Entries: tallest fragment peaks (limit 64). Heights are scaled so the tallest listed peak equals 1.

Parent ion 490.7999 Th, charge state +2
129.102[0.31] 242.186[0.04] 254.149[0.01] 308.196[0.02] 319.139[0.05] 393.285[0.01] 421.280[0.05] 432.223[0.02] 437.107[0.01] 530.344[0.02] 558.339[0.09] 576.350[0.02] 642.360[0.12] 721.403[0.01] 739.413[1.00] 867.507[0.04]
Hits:
#1 IKPPIIHY (confidence 99%)
Calculated mass: 979.5855 Da
Share of listed intensity explained: 78%
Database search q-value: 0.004
Observed mass: 979.585 Da
Assigned peaks:
129.102[0.31](none) 242.186[0.04](b2) 254.149[0.01](none) 308.196[0.02](int. PPI) 319.139[0.05](y2) 393.285[0.01](none) 421.280[0.05](int. PPII) 432.223[0.02](y3) 437.107[0.01](none) 530.344[0.02](none) 558.339[0.09](int. PPIIH) 576.350[0.02](none) 642.360[0.12](y5) 721.403[0.01](none) 739.413[1.00](y6) 867.507[0.04](y7)

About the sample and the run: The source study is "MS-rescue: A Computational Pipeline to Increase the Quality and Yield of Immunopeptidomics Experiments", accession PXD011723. Sample origin: Homo sapiens. Take into account that no protease digestion was applied to these peptides. MS/MS acquired on Orbitrap Fusion Lumos.